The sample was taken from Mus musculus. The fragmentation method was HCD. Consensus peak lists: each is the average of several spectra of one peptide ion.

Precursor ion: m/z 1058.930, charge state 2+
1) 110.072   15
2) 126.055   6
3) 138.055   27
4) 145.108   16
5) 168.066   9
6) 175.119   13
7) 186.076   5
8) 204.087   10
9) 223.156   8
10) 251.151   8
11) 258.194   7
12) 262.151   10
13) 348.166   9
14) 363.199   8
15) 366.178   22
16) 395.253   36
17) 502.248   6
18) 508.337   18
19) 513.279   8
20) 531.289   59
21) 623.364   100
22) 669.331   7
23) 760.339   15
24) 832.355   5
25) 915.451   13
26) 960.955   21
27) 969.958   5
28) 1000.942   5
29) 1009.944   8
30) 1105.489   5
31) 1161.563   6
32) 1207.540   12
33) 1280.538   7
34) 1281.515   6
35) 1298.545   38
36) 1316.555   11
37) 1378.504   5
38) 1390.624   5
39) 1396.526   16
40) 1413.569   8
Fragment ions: 175.119 -> y1 +R, 262.151 -> y2 +S, 363.199 -> y3 +T, 531.289 -> y5 +PA, 258.194 -> b1 +[iTRAQ4plex]-I, 395.253 -> b2 +H, 508.337 -> b3 +I, 623.364 -> b4 +D, 513.279 -> y5-H2O, 760.339 -> y7-H3PO4, 1396.526 -> y12-H3PO4, 1161.563 -> b9-H3PO4, 1009.944 -> precursor-H3PO4²⁺, 223.156 -> int HI-CO, 251.151 -> int HI, 366.178 -> int HID, 110.072 -> imm(H), 145.108 -> cleaved tag
Ranked matches:
1) [iTRAQ4plex]-IHIDPES[Phospho]QDC[Carbamidomethyl]S[Phospho]PATSR (0.99)
Mods: an iTRAQ 4-plex tag on the N-terminus, phosphorylation on S7, carbamidomethylation on C10 and phosphorylation on S11 | Elemental formula: C77[13C]3H131N24[15N]O36P2S | Share of listed intensity explained: 62% | Organism: Mus musculus | Residues the ladder does not order: P5-S11, P12-A13